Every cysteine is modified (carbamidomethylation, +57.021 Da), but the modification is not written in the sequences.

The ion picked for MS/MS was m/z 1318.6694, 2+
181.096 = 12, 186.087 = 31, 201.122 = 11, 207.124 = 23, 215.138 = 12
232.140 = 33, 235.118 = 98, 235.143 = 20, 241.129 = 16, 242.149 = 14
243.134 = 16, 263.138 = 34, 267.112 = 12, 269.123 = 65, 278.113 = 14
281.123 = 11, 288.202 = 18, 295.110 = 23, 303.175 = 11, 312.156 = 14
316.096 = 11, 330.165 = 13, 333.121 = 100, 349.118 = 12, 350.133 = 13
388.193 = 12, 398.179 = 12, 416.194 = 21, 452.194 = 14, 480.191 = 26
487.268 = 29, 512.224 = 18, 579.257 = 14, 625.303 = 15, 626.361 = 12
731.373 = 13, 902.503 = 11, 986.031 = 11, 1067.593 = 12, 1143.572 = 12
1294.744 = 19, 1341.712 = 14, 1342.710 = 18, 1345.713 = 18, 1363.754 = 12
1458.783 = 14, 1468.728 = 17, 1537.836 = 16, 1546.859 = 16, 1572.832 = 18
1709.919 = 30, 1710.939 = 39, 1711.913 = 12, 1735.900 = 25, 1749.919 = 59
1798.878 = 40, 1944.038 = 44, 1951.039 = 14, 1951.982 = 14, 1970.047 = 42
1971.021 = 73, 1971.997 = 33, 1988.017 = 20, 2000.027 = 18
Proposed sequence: none found
Observed mass: 2635.324 Da

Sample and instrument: Protease: trypsin. MS/MS fragmentation: HCD.